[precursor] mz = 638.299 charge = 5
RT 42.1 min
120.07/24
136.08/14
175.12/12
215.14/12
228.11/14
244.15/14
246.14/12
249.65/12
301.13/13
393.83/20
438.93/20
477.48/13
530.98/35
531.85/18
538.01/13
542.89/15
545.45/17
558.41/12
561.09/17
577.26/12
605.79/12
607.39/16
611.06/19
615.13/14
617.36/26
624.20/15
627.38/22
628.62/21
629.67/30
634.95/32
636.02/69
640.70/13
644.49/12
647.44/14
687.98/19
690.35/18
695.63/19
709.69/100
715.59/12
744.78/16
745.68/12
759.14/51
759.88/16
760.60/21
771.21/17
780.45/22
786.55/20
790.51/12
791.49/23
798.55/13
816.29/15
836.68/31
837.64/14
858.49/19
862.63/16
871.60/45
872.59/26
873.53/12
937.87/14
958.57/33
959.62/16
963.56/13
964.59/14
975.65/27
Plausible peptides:
* RVAREEVDEEGFVIEDGHYVSGSEHEGR - 99%
Modifications: none; Chemical formula: C134H203N41O50; Calculated monoisotopic mass: 3186.4602 Da; Species: Toxoplasma gondii; Neutral mass: 3186.459 Da
Interpreted peaks: 709.69 [b12²⁺]; 636.02 [b11²⁺]; 759.14 [b13²⁺]; 634.95 [parent-H2O⁵⁺]; 836.68 [y15²⁺]; 629.67 [y11²⁺]; 120.07 [Imm-F]; 627.38 [y5]; 858.49 [y8]; 771.21 [y7]; 607.39 [b10²⁺]; 542.89 [b9²⁺]; 228.11 [a2]; 136.08 [Imm-Y]; 175.12 [y1]; 215.14 [y2-NH3]

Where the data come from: The origin of the sample is Toxoplasma gondii. Digest: trypsin. Run on Orbitrap Eclipse. MS2 resolution: low (0.5 m/z tolerance).